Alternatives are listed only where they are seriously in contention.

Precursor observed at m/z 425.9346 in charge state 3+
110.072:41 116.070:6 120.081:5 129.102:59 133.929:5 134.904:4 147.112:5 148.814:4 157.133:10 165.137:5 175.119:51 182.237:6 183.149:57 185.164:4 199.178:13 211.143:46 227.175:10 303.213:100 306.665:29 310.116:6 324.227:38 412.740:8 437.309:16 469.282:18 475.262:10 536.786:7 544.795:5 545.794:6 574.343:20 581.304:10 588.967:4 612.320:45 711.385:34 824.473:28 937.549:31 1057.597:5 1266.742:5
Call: KPILLVHGDKR
Confidence: high, 99%
PTMs: none | Formula: C58H102N18O14 | Calculated monoisotopic mass: 1274.7823 Da | Matched intensity: 77% | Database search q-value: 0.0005 | Species: Homo sapiens | Observed mass: 1274.782 Da
Annotated peaks:
110.072 41 immonium H
116.070 6 ?
120.081 5 ?
129.102 59 ?
133.929 5 ?
134.904 4 ?
147.112 5 ?
148.814 4 ?
157.133 10 ?
165.137 5 ?
175.119 51 y(1)
182.237 6 ?
183.149 57 PI-CO internal
185.164 4 ?
199.178 13 IL-CO internal
211.143 46 PI internal
227.175 10 IL internal
303.213 100 y(2)
306.665 29 y(5)^2
310.116 6 HGD internal
324.227 38 b(6)-NH3^2
412.740 8 y(7)^2
437.309 16 PILL internal
469.282 18 y(8)^2
475.262 10 y(4)
536.786 7 ?
544.795 5 ?
545.794 6 ?
574.343 20 ?
581.304 10 ?
588.967 4 ?
612.320 45 y(5)
711.385 34 y(6)
824.473 28 y(7)
937.549 31 y(8)
1057.597 5 ?
1266.742 5 ?

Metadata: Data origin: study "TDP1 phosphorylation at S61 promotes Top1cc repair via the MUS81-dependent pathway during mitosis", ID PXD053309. This sample is of Homo sapiens origin. The proteins underwent trypsin digestion. Measured on Q Exactive (HCD).